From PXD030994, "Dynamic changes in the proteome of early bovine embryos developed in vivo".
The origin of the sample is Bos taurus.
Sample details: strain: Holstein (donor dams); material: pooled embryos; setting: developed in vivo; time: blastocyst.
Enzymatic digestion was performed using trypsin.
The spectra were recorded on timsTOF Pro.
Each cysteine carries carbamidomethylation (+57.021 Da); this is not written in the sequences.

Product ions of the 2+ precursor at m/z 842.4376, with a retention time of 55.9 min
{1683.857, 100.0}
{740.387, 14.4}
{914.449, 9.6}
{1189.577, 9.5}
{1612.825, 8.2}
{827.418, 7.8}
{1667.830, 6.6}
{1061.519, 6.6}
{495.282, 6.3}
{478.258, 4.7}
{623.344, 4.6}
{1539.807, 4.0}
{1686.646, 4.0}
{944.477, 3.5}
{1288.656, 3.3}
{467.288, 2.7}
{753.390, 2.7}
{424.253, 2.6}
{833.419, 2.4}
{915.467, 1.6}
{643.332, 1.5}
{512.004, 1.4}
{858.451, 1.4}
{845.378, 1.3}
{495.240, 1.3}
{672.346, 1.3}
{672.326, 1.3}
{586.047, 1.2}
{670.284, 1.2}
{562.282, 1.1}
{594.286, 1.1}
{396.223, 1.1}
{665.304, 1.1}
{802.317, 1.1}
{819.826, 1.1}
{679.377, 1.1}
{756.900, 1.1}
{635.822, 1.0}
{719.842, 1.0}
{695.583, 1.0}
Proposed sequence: APLNVQFSSPGPGDAVK, 0.99
Formula: C75H118N20O24 | Calculated mass: 1682.8628 Da | Precursor error: -1.3 ppm | Cleavages seen: 8 of 16 | Protein match: Filamin B (FLNB, E1BKX7) | Location: 878-894 | Organism: Bos taurus | Precursor neutral mass: 1682.861 Da | Order not fixed by the main ion series: P2-N4, G11-K17
Fragment annotation: 643.332 y7; 740.387 y8; 827.418 y9; 914.449 y10; 1061.519 y11; 1189.577 y12; 1288.656 y13; 1612.825 y16; 396.223 b4; 495.282 b5; 623.344 b6; 944.477 b9; 635.822 y13-H2O^2; 478.258 b5-NH3; 753.390 b7-NH3; 833.419 parent-H2O^2; 1683.857 parent; 424.253 int(PLNV)